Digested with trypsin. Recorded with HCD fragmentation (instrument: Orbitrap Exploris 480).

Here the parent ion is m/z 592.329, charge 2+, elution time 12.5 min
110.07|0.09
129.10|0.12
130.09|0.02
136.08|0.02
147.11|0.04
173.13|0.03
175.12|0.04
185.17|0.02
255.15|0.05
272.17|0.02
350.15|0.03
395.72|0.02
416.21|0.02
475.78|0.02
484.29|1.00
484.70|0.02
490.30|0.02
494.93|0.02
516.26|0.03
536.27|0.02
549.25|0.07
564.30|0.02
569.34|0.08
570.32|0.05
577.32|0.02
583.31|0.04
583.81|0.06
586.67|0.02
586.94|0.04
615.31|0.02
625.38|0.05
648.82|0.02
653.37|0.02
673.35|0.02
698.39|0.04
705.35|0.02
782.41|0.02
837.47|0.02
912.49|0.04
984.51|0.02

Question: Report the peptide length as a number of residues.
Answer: Length: 10 residues.

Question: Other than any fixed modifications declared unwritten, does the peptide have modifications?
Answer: No modifications to list.

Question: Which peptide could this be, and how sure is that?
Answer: TDLREPLSPR
Assignment confidence: 0.99

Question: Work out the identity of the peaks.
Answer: 175.12 y1, 255.15 y2-NH3, 272.17 y2, 475.78 y8-NH3²⁺, 484.29 y8²⁺, 569.34 y5, 583.81 precursor-NH3²⁺, 615.31 b5, 698.39 y6, 837.47 y7-NH3, 912.49 b8

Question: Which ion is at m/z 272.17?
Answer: At m/z 272.17: y2, corresponding to the last 2 residues (PR), charge 1+.